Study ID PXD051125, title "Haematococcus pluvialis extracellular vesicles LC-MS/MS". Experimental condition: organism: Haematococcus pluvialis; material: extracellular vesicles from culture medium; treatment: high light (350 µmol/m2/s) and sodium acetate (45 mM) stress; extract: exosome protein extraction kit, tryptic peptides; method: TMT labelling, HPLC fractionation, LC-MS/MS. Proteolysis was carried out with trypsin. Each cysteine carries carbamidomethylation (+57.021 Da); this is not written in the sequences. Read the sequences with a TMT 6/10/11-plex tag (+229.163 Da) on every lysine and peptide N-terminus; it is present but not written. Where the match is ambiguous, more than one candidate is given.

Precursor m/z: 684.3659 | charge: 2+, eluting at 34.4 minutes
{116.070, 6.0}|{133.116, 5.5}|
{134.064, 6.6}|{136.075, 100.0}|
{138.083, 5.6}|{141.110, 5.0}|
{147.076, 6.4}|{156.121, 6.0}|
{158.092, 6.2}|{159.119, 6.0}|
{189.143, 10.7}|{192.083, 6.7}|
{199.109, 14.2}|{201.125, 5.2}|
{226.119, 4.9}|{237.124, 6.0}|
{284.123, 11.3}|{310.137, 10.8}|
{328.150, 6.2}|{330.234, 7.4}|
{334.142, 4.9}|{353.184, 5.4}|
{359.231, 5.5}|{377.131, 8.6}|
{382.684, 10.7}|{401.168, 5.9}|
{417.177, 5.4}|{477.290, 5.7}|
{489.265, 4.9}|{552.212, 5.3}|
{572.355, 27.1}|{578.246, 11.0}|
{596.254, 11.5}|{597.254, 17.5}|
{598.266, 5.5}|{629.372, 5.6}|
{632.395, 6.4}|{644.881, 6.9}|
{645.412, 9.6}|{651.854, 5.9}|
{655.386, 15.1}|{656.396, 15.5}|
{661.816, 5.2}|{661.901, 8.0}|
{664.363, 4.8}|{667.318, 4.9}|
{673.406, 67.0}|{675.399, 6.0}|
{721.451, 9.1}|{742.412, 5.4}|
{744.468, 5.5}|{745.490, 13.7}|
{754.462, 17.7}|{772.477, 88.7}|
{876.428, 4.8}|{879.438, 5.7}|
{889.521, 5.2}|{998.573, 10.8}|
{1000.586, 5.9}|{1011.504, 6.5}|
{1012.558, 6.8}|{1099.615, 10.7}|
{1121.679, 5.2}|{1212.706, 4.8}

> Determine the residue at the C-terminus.
Serine [S].

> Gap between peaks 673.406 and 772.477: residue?
The distance between the peaks is 99.071, which fits the residue mass of valine (V), 99.068.

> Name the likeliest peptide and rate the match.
{"GALTTVPETYS": 0.98}

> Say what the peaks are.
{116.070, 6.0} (?)|{133.116, 5.5} (?)|
{134.064, 6.6} (?)|{136.075, 100.0} (Imm-Y)|
{138.083, 5.6} (?)|{141.110, 5.0} (?)|
{147.076, 6.4} (?)|{156.121, 6.0} (?)|
{158.092, 6.2} (?)|{159.119, 6.0} (?)|
{189.143, 10.7} (?)|{192.083, 6.7} (?)|
{199.109, 14.2} (?)|{201.125, 5.2} (int(TV))|
{226.119, 4.9} (?)|{237.124, 6.0} (?)|
{284.123, 11.3} (?)|{310.137, 10.8} (int(PET-H2O))|
{328.150, 6.2} (int(PET))|{330.234, 7.4} (a2+)|
{334.142, 4.9} (?)|{353.184, 5.4} (?)|
{359.231, 5.5} (?)|{377.131, 8.6} (?)|
{382.684, 10.7} (?)|{401.168, 5.9} (?)|
{417.177, 5.4} (?)|{477.290, 5.7} (?)|
{489.265, 4.9} (?)|{552.212, 5.3} (?)|
{572.355, 27.1} (b4+)|{578.246, 11.0} (y5-H2O+)|
{596.254, 11.5} (y5+)|{597.254, 17.5} (?)|
{598.266, 5.5} (?)|{629.372, 5.6} (?)|
{632.395, 6.4} (?)|{644.881, 6.9} (?)|
{645.412, 9.6} (a5+)|{651.854, 5.9} (?)|
{655.386, 15.1} (b5-H2O+)|{656.396, 15.5} (?)|
{661.816, 5.2} (?)|{661.901, 8.0} (?)|
{664.363, 4.8} (?)|{667.318, 4.9} (?)|
{673.406, 67.0} (b5+)|{675.399, 6.0} (?)|
{721.451, 9.1} (?)|{742.412, 5.4} (?)|
{744.468, 5.5} (?)|{745.490, 13.7} (?)|
{754.462, 17.7} (b6-H2O+)|{772.477, 88.7} (b6+)|
{876.428, 4.8} (?)|{879.438, 5.7} (?)|
{889.521, 5.2} (?)|{998.573, 10.8} (b8+)|
{1000.586, 5.9} (?)|{1011.504, 6.5} (?)|
{1012.558, 6.8} (?)|{1099.615, 10.7} (b9+)|
{1121.679, 5.2} (?)|{1212.706, 4.8} (?)

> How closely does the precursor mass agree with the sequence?
The calculated value is m/z 684.3664, and the resulting error is -0.8 ppm.

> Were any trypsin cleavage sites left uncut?
There are none.

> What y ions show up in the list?
y5.